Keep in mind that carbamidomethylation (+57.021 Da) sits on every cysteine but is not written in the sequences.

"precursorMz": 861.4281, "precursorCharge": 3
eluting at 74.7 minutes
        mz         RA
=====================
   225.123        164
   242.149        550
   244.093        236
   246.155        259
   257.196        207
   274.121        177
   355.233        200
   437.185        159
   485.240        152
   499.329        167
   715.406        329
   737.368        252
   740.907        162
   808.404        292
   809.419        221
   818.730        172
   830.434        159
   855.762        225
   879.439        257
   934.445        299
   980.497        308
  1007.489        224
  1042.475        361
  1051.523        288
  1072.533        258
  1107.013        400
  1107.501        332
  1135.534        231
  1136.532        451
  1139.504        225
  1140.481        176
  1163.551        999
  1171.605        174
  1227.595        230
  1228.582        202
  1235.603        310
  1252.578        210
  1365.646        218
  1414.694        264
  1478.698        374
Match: KKLETDISQIQGEMEDIVQEAR plus a sodium ion in place of a proton (+21.982 Da), site not determined
Reliability: low, 40%
Next best: none close
Measured neutral mass: 2581.262 Da
Fragment annotation:
246.16: y2
257.20: b2
485.24: y4-H2O
499.33: b4
715.41: y6
737.37: b6
818.73: y21^3
830.43: y7
855.76: prec-NH3^3
934.45: b16^2
1042.48: y18^2
1107.01: y19^2
1163.55: y20^2
1227.60: y21^2

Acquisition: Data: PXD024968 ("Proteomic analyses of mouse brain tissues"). Source organism: Mus musculus. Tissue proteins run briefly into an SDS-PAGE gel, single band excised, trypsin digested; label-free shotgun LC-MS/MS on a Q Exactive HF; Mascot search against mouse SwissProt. Protease: trypsin. Mass spectrometer: Q Exactive HF. Fragmentation method: HCD.